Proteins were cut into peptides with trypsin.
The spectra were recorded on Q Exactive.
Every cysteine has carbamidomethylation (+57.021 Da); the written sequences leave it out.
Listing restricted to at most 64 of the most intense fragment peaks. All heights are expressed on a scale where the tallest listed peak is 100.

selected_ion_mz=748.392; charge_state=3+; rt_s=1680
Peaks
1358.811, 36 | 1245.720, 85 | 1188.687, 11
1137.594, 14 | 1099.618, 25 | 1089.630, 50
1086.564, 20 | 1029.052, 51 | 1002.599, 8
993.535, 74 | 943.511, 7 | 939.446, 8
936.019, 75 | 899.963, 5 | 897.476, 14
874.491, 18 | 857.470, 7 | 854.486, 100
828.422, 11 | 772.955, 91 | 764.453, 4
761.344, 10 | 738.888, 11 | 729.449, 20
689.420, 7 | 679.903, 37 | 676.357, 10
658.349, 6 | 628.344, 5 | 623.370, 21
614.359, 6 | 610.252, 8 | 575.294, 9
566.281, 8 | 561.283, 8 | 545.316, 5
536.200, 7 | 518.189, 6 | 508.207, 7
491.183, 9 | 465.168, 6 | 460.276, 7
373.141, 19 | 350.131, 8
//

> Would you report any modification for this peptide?
Nope.

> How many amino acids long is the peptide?
21 residues in total.

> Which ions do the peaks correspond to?
373.141 b4+ | 460.276 y4+ | 508.207 a5+ | 518.189 b5-H2O+ | 536.200 b5+ | 545.316 y10++ | 614.359 y12-H2O++ | 623.370 y12++ | 679.903 y13++ | 689.420 y6+ | 729.449 y14++ | 764.453 y15-NH3++ | 772.955 y15++ | 854.486 y16++ | 857.470 y8-NH3+ | 874.491 y8+ | 936.019 y17++ | 993.535 y18++ | 1002.599 y9+ | 1029.052 y19++ | 1086.564 y20++ | 1089.630 y10+ | 1188.687 y11+ | 1245.720 y12+ | 1358.811 y13+

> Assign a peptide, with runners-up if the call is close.
ADADYYSVLGVSKNATKAEIK - 0.99

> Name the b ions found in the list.
b4 and b5.

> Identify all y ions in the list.
y4, y6, y8, y9, y10, y11, y12, y13, y14, y15, y16, y17, y18, y19 and y20.

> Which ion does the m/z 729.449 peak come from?
For m/z 729.449, the assignment is y14++: the last 14 residues (VLGVSKNATKAEIK), charge 2+.